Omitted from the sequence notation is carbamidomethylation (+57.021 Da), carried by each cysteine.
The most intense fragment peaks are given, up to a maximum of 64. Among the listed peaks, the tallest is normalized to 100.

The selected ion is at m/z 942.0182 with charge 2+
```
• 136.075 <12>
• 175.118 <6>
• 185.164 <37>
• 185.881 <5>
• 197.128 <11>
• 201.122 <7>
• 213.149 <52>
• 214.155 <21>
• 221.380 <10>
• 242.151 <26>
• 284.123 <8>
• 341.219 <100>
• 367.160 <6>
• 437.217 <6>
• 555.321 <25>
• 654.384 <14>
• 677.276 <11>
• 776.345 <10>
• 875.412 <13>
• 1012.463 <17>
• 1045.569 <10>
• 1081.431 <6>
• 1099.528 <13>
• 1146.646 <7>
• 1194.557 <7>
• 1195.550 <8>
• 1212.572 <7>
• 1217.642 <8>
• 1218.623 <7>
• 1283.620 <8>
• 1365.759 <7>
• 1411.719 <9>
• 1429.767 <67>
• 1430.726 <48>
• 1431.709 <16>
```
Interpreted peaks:
y5 555.321
y6 +V 654.384
y9 +YEV 1045.569
y11 +AT 1217.642
b3 +VLQ 341.219
y2-NH3 201.122
y13-H2O 1411.719
a2 185.164
int(PDA) 284.123
int(PDATYE) 677.276
immonium Y 136.075
Possible sequences:
1. VLQIPDATYEVVHSLAK: 90%
Modified residues: none
Calculated mass: 1882.0200 Da
Explained intensity: 38%
Protein: Aspartate--ammonia ligase (asnA, Q97NQ0)
Protein's organism: Streptococcus pneumoniae
Neutral mass: 1882.022 Da
Residues the ladder does not order: V1-Q3, I4-D6, A7-T8, Y9-V11, H13-K17

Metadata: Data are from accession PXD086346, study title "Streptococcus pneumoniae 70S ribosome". The biological material was derived from Streptococcus pneumoniae TIGR4. Recorded for this sample: strain: TIGR4; material: purified 70S ribosome; extract: in-gel trypsin digest, three gel slices. Peptides were generated by digestion with trypsin. Acquired on Q Exactive HF.